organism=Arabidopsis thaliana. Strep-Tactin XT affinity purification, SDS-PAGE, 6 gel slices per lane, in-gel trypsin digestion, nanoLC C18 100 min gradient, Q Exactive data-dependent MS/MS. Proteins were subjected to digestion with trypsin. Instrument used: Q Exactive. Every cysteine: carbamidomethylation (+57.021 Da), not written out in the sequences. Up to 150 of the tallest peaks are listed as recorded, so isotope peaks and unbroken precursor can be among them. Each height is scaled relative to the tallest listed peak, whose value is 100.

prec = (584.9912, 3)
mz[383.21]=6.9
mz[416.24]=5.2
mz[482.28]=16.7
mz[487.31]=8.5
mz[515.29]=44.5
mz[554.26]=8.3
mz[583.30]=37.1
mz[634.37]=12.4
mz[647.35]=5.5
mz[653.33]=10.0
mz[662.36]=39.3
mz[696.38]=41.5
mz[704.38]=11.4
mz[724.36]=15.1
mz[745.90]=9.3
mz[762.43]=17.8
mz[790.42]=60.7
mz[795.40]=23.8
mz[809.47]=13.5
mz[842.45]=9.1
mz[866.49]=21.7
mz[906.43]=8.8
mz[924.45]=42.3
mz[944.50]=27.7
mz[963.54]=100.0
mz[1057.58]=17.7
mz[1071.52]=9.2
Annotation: [(482.28, "y9^2+"), (515.29, "b5"), (583.30, "y5"), (634.37, "a6"), (662.36, "b6"), (696.38, "y6"), (762.43, "a7"), (790.42, "b7"), (809.47, "y7"), (866.49, "y8"), (944.50, "b9"), (963.54, "y9"), (1057.58, "b10")]
Rank 1: RGTTVFQPGLLAEAHR
Confidence in the match: 90%
PTMs: none; Elemental formula: C77H125N25O22; Share of listed intensity explained: 72%; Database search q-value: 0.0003; Measured neutral mass: 1751.952 Da; Order not shown by the fragments: R1-V5, A12-R16
Further peaks fit a co-eluting peptide: VFEAAVEYSR, 2+, precursor 585.80. Ions: y4 554.26, y5 653.33, y6 724.36, y7 795.40, y8 924.45, y9 1071.52